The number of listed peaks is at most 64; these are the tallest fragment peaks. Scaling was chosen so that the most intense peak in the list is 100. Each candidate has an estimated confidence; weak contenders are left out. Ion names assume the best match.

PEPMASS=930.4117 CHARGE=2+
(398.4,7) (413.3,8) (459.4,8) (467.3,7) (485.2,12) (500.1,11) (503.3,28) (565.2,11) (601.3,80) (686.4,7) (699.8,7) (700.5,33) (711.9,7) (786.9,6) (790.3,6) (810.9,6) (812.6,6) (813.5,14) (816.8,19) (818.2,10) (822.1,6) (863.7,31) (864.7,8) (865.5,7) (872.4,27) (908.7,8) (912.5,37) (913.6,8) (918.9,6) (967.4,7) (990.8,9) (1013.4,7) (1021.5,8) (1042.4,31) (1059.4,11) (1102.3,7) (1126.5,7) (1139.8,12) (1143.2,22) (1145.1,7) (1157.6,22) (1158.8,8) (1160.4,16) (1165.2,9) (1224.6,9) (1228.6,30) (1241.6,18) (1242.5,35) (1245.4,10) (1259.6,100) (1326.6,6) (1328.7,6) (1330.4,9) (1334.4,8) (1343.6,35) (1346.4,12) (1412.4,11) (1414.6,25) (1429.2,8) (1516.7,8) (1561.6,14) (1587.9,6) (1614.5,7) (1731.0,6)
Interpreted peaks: 413.3 [y3]; 500.1 [b5-NH3]; 503.3 [y5-H3PO4]; 601.3 [y5]; 686.4 [b7-NH3]; 700.5 [y6]; 813.5 [y7]; 816.8 [y15++]; 818.2 [b8]; 1042.4 [y9]; 1059.4 [y10-H3PO4]; 1157.6 [y10]; 1158.8 [y10 M+1]; 1160.4 [b11]; 1228.6 [y11]; 1241.6 [b12-H2O]; 1245.4 [y12-H3PO4]; 1259.6 [b12]; 1326.6 [y12-NH3]; 1328.7 [b13-H2O]; 1343.6 [y12]; 1414.6 [y13]; 1516.7 [b15-H3PO4]; 1561.6 [y14]; 1587.9 [b16-H3PO4]
Likeliest peptide: NLAFADADDNLVSTS[Phospho]AR (85%) or NLAFADADDNLVST[Phospho]SAR (10%)
The doubt is over which residue is modified.
Matched intensity: 57%; Residues whose order the peaks leave open: N1-L2, D9-N10, S13-T14, S15-R17

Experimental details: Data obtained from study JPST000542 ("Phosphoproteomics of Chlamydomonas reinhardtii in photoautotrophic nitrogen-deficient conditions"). The sample: organism: Chlamydomonas reinhardtii; material: cells; genotype: tar1-1 mutant; medium: photoautotrophic, nitrogen-deficient, air with 5% CO2. Proteins were proteolysed with trypsin. Acquisition instrument: LTQ Orbitrap. Fragment masses are of low resolution, good to about 0.5 m/z.